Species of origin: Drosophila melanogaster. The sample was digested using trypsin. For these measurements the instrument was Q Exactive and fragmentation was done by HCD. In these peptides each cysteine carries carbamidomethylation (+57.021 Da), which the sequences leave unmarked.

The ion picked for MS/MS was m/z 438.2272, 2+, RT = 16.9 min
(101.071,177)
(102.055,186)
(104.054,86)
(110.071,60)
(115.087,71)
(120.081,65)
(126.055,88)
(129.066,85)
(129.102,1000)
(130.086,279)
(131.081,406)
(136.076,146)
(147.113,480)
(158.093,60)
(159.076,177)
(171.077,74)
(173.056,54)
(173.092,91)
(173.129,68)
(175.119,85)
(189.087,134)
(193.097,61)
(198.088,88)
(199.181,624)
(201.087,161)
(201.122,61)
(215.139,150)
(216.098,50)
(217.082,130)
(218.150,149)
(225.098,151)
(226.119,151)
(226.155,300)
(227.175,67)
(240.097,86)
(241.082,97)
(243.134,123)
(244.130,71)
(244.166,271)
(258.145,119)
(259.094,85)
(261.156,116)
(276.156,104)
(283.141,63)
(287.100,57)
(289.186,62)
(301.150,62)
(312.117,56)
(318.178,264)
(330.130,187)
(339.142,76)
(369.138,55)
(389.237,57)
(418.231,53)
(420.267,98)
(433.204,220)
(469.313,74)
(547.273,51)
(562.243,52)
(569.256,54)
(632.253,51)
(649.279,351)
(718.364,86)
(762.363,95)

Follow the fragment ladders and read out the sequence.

With a charge of 2+, the precursor at m/z 438.2272 amounts to 874.440 Da as a neutral molecule.

y ladder, starting at 19.018 for water plus a proton, read from the C-terminus:
y1 147.113: +128.095 = K
y2 261.156: +114.043 = N
y3 318.178: +57.022 = G
y4 433.204: +115.026 = D
y5 562.243: +129.039 = E
y6 649.279: +87.036 = S
y7 762.363: +113.084 = L/I
Beyond the last y ion, up to the whole peptide (MH+): 113.08 = L/I

Record: peptide LLSEDGNK, matched; mass 874.440 Da, calculated. The ladders do not distinguish L from I.

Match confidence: confident
Matched peaks: 102.06: immonium E, 129.10: y1-H2O, 130.09: y1-NH3, 147.11: y1, 199.18: a2, 227.18: b2, 244.13: y2-NH3, 261.16: y2, 287.10: int DGN, 301.15: y3-NH3, 318.18: y3, 433.20: y4, 562.24: y5, 632.25: y6-NH3, 649.28: y6, 762.36: y7